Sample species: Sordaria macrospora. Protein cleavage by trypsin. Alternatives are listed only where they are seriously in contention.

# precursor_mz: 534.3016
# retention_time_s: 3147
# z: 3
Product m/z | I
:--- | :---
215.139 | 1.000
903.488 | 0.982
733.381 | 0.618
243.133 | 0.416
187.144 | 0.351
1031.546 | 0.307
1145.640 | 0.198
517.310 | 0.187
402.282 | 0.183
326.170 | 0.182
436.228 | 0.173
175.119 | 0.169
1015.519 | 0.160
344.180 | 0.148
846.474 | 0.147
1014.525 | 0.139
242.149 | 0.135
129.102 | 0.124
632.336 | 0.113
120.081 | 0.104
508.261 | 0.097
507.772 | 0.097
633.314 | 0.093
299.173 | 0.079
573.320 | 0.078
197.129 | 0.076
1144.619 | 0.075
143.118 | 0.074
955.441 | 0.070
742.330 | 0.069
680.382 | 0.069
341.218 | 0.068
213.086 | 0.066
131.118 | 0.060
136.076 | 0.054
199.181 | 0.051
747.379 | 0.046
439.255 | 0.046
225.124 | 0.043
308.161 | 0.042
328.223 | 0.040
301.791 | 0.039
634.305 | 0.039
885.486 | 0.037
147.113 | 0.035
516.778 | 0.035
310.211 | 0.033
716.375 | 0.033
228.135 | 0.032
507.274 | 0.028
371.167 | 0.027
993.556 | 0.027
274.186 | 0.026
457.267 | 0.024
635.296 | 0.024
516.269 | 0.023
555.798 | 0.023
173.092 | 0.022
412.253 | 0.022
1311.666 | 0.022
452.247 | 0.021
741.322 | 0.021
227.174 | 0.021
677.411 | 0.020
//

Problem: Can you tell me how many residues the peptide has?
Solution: Length: 14 residues.

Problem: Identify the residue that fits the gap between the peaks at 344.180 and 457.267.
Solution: Peak-to-peak difference 113.087; matches leucine or isoleucine (L/I), residue mass 113.084.

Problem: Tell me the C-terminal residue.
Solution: The residue is arginine (R).

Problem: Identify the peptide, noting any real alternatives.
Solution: {"LETLLQGITDDKVR": 0.99}

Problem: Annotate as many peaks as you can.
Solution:
175.119 → y1
199.181 → int(LL-CO)
215.139 → a2
225.124 → b2-H2O
227.174 → int(LL)
242.149 → int(LQ)
243.133 → b2
274.186 → y2
299.173 → int(LQG)
308.161 → y5-NH3 2+
310.211 → int(TLL-H2O)
326.170 → b3-H2O
328.223 → int(TLL)
344.180 → b3
402.282 → y3
412.253 → int(LLQG)
439.255 → b4-H2O
452.247 → y8 2+
457.267 → b4
507.274 → y9-H2O 2+
507.772 → y9-NH3 2+
516.269 → y9 2+
517.310 → y4
632.336 → y5
733.381 → y6
846.474 → y7
885.486 → y8-H2O
903.488 → y8
1014.525 → y9-NH3
1031.546 → y9
1144.619 → y10